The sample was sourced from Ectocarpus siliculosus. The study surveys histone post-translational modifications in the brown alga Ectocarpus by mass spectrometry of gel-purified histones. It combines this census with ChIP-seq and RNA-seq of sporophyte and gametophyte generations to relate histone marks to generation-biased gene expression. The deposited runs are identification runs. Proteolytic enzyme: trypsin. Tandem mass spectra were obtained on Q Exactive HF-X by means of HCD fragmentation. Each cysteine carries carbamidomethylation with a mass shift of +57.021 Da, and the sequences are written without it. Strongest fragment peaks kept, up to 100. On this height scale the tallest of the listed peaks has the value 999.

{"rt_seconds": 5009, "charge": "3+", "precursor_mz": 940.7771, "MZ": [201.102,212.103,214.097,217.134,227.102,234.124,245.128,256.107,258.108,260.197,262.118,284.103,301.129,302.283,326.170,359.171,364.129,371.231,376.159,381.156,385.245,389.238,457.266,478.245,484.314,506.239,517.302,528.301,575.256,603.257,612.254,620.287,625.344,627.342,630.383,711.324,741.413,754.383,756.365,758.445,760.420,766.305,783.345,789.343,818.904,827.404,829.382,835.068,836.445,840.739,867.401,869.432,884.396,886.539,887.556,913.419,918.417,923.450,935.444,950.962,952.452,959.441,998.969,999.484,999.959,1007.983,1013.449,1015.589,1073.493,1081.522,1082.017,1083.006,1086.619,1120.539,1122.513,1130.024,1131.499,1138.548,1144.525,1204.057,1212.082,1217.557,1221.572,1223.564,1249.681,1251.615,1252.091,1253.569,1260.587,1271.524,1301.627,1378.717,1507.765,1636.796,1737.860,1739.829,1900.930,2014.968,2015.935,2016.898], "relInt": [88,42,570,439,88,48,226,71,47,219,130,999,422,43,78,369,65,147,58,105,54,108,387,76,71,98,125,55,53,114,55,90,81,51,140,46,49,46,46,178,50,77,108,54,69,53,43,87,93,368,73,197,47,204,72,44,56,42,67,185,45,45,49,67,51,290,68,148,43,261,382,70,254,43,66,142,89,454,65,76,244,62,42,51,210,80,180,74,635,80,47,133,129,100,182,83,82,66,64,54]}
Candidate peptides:
1. WNPFNFNYTEEEYAEKQLQEIK | 99%
Mods: none; Molecular formula: C130H182N30O41; Precursor mass error: +0.6 ppm; Intensity explained: 70%; Bonds covered: 19 of 21; Species: Ectocarpus siliculosus; Order taken from the database: W1-N2, I21-K22
Labelled peaks:
260.20 y2
389.24 y3
517.30 y4
630.38 y5
758.45 y6
886.54 y7
1015.59 y8
1086.62 y9
1249.68 y10
625.34 y10++
1378.72 y11
1507.77 y12
754.38 y12++
1636.80 y13
818.90 y13++
1737.86 y14
869.43 y14++
1900.93 y15
950.96 y15++
2014.97 y16
1007.98 y16++
1081.52 y17++
1138.55 y18++
1212.08 y19++
1260.59 y20++
840.74 y20+++
301.13 b2
371.23 y3-H2O
741.41 y6-NH3
998.97 y16-H2O++
999.48 y16-NH3++
1130.02 y18-NH3++
1251.62 y20-H2O++
1252.09 y20-NH3++
284.10 b2-NH3
381.16 b3-NH3
789.34 b6-NH3
212.10 int. NP
217.13 int. PF-CO
234.12 int. FN-CO
245.13 int. PF
258.11 int. QE
262.12 int. FN
359.17 int. NPF
376.16 int. NFN
506.24 int. PFNF
620.29 int. PFNFN
783.35 int. PFNFNY
1082.02 y17++ isotope